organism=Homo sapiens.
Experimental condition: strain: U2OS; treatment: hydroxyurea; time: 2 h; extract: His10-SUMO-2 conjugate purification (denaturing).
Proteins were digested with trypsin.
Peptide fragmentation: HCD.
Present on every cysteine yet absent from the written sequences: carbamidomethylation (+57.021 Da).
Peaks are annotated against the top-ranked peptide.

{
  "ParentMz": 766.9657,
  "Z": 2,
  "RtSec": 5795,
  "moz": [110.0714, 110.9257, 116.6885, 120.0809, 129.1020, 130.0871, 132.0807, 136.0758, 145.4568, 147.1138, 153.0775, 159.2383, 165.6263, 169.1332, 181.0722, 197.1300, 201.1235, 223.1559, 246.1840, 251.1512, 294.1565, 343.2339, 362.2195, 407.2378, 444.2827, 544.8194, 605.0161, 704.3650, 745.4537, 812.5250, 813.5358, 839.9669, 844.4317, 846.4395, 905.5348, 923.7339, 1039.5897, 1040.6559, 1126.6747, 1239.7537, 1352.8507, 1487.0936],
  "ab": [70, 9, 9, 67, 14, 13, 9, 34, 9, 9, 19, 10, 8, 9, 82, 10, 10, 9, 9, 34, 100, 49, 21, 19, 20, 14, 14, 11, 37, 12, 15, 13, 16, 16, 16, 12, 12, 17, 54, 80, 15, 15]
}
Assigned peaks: y1 at 147.1138; y2 at 246.1840; y3 at 343.2339; y4 at 444.2827; y8 at 812.5250; y11 at 1126.6747; y13 at 1352.8507; b1 at 181.0722; b2 at 294.1565; b3 at 407.2378; y1-H2O at 129.1020; y1-NH3 at 130.0871; b8-NH3 at 846.4395; a1 at 153.0775; internal-PV-CO at 169.1332; internal-PV at 197.1300; internal-LS at 201.1235; Imm-H at 110.0714
Possible peptides:
1. [Carbamyl]-HLLSNLAAILTPVK, secure
Modifications: carbamylation on the N-terminus
Precursor error: +5.4 ppm
Backbone bonds with an ion: 8 of 13
Observed mass: 1531.917 Da